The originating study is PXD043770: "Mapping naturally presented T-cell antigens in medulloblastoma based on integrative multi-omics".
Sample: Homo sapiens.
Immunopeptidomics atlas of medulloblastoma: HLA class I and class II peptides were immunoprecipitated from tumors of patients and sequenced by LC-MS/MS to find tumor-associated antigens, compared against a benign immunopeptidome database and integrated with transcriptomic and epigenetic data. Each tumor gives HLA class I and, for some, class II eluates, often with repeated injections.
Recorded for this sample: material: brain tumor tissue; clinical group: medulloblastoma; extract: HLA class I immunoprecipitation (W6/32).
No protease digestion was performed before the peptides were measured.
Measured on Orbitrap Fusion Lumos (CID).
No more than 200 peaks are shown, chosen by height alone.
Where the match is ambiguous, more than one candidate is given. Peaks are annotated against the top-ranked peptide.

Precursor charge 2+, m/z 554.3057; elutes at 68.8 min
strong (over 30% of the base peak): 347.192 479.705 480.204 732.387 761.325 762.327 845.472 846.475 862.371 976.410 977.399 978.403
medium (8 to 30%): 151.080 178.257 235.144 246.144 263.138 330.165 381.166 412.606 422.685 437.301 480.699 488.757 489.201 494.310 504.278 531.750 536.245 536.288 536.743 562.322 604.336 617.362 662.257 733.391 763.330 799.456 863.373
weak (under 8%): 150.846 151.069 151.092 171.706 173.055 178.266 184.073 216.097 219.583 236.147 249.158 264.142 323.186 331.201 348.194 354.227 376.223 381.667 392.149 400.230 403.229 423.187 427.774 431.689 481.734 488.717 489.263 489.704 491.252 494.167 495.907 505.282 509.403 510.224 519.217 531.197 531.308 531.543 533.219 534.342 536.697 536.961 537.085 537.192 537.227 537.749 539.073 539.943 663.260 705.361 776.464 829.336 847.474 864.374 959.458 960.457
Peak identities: 403.229 = y3+ +DRL, 504.278 = y4+ +T, 617.362 = y5+ +I, 732.387 = y6+ +D, 845.472 = y7+ +L, 263.138 = b2+ +VY, 376.223 = b3+ +L, 491.252 = b4+ +D, 604.336 = b5+ +I, 488.757 = b8++ +TDR, 235.144 = a2+, 330.165 = internal DIT, 236.147 = a2+ M+1, 264.142 = b2+ M+1, 489.263 = b8++ M+1, 505.282 = y4+ M+1, 733.391 = y6+ M+1, 846.475 = y7+ M+1, 847.474 = y7+ M+2
Proposed sequence: VYLDITDRL 99%
Theoretical neutral mass: 1106.5972 Da
Error: -0.3 ppm
Bond coverage: 6 of 8
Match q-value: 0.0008
Taxon: Homo sapiens
Observed mass: 1106.597 Da
Order taken from the database: V1-Y2, D7-R8
Likely also present: HFDDFVTNL (2+, m/z 554.26): 246.144 = y2+, 347.192 = y3+, 662.257 = b5+, 761.325 = b6+, 862.371 = b7+, 976.410 = b8+